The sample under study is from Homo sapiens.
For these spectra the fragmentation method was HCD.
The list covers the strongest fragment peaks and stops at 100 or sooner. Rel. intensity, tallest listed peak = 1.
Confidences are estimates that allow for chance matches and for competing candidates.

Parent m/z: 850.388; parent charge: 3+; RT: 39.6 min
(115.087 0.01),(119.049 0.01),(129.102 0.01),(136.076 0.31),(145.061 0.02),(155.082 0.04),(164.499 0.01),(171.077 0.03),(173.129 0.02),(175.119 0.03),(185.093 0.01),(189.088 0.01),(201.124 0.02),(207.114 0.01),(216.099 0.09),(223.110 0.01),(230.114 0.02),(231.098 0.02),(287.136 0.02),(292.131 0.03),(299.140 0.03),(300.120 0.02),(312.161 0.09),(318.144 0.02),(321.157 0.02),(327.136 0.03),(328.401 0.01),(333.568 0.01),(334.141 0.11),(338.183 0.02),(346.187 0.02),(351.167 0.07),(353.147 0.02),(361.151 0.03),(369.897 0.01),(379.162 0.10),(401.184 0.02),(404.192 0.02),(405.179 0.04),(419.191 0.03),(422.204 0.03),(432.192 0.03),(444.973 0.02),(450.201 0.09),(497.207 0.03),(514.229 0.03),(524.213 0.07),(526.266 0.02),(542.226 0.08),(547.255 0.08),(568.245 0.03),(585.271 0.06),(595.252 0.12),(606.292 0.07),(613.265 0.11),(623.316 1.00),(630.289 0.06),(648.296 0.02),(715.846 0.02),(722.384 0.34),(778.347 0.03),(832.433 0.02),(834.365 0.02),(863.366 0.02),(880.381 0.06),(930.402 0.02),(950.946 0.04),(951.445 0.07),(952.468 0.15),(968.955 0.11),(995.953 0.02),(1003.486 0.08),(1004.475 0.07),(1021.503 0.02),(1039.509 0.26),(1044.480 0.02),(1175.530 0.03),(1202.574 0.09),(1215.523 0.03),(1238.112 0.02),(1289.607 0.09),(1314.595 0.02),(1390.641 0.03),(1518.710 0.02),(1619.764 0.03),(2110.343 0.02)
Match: SGAYYAPGYTQTSYSTEVPSTYR, 99%
Formula: C114H161N27O40
Calculated monoisotopic mass: 2548.1394 Da
Share of listed intensity explained: 79%
Organism: Homo sapiens
Neutral mass: 2548.142 Da
Residues the ladder does not order: S1-G2, P7-Y9, T16-E17, S20-T21
Annotated peaks: y1 (175.12), y2 (338.18), y4 (526.27), y5 (623.32), y5++ (312.16), y6 (722.38), y8 (952.47), y9 (1039.51), y10 (1202.57), y11 (1289.61), y12 (1390.64), y13 (1518.71), y14 (1619.76), y17++ (968.96), y18++ (1004.48), b2 (145.06), b3 (216.10), b4 (379.16), b5 (542.23), b6 (613.27), b9 (930.40), y2-NH3 (321.16), y3-NH3 (422.20), y5-NH3 (606.29), y9-H2O (1021.50), y18-NH3++ (995.95), b4-H2O (361.15), b5-H2O (524.21), b6-H2O (595.25), a4 (351.17), a5 (514.23), a6 (585.27), PG internal (155.08), TS-H2O internal (171.08), PS internal (185.09), TS internal (189.09), TQ internal (230.11), TE internal (231.10), GAY internal (292.13), YY-CO internal (299.14), PGY internal (318.14), YY internal (327.14), PGYT internal (419.19), GYTQ internal (450.20), PGYTQ internal (547.26), imm(Y) (136.08)